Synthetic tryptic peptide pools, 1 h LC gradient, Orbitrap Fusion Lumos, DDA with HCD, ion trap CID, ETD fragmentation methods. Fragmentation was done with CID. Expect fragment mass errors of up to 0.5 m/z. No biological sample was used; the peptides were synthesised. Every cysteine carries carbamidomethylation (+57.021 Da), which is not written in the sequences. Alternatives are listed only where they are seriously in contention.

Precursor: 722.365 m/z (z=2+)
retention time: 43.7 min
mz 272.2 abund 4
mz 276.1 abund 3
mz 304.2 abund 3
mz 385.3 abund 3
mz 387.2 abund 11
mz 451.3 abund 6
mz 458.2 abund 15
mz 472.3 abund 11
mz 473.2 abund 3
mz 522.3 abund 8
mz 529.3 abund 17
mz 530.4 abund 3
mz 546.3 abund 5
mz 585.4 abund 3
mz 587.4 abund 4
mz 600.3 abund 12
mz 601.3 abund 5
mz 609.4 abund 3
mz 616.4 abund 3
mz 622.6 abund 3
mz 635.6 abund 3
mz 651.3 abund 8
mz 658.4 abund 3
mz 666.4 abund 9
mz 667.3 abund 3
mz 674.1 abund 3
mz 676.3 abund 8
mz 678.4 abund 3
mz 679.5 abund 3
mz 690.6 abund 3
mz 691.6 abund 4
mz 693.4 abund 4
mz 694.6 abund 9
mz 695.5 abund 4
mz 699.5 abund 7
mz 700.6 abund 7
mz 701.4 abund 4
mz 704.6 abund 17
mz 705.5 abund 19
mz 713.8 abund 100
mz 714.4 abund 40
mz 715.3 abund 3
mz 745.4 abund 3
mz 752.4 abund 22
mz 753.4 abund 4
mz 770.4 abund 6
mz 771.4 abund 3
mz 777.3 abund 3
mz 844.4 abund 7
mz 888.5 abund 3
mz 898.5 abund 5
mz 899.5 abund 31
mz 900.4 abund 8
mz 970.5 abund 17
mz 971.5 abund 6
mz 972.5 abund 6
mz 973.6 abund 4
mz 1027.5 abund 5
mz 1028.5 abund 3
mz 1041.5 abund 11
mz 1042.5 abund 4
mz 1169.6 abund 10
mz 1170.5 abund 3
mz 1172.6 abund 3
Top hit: SSEIEQAVQSLD(-h2o)R 85%; alternatively something else 15%
Mods: dehydration on D12 | Explained intensity: 42% | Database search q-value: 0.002 | Order taken from the database: S1-E3, D12-R13
Peak annotations:
mz 272.2 abund 4 "y2"
mz 276.1 abund 3 "a3"
mz 304.2 abund 3 "b3"
mz 385.3 abund 3 "y3"
mz 387.2 abund 11 "unknown"
mz 451.3 abund 6 "unknown"
mz 458.2 abund 15 "unknown"
mz 472.3 abund 11 "y4"
mz 473.2 abund 3 "y4+i"
mz 522.3 abund 8 "unknown"
mz 529.3 abund 17 "unknown"
mz 530.4 abund 3 "unknown"
mz 546.3 abund 5 "b5"
mz 585.4 abund 3 "unknown"
mz 587.4 abund 4 "unknown"
mz 600.3 abund 12 "y5"
mz 601.3 abund 5 "y5+i"
mz 609.4 abund 3 "unknown"
mz 616.4 abund 3 "unknown"
mz 622.6 abund 3 "unknown"
mz 635.6 abund 3 "unknown"
mz 651.3 abund 8 "unknown"
mz 658.4 abund 3 "unknown"
mz 666.4 abund 9 "unknown"
mz 667.3 abund 3 "unknown"
mz 674.1 abund 3 "unknown"
mz 676.3 abund 8 "unknown"
mz 678.4 abund 3 "unknown"
mz 679.5 abund 3 "unknown"
mz 690.6 abund 3 "unknown"
mz 691.6 abund 4 "unknown"
mz 693.4 abund 4 "unknown"
mz 694.6 abund 9 "unknown"
mz 695.5 abund 4 "unknown"
mz 699.5 abund 7 "y6"
mz 700.6 abund 7 "unknown"
mz 701.4 abund 4 "unknown"
mz 704.6 abund 17 "unknown"
mz 705.5 abund 19 "unknown"
mz 713.8 abund 100 "precursor-H2O^2"
mz 714.4 abund 40 "unknown"
mz 715.3 abund 3 "unknown"
mz 745.4 abund 3 "b7"
mz 752.4 abund 22 "y7-H2O"
mz 753.4 abund 4 "unknown"
mz 770.4 abund 6 "y7"
mz 771.4 abund 3 "y7+i"
mz 777.3 abund 3 "unknown"
mz 844.4 abund 7 "b8"
mz 888.5 abund 3 "unknown"
mz 898.5 abund 5 "y8"
mz 899.5 abund 31 "unknown"
mz 900.4 abund 8 "unknown"
mz 970.5 abund 17 "unknown"
mz 971.5 abund 6 "unknown"
mz 972.5 abund 6 "b9"
mz 973.6 abund 4 "b9+i"
mz 1027.5 abund 5 "y9"
mz 1028.5 abund 3 "y9+i"
mz 1041.5 abund 11 "b10-H2O"
mz 1042.5 abund 4 "unknown"
mz 1169.6 abund 10 "unknown"
mz 1170.5 abund 3 "unknown"
mz 1172.6 abund 3 "b11"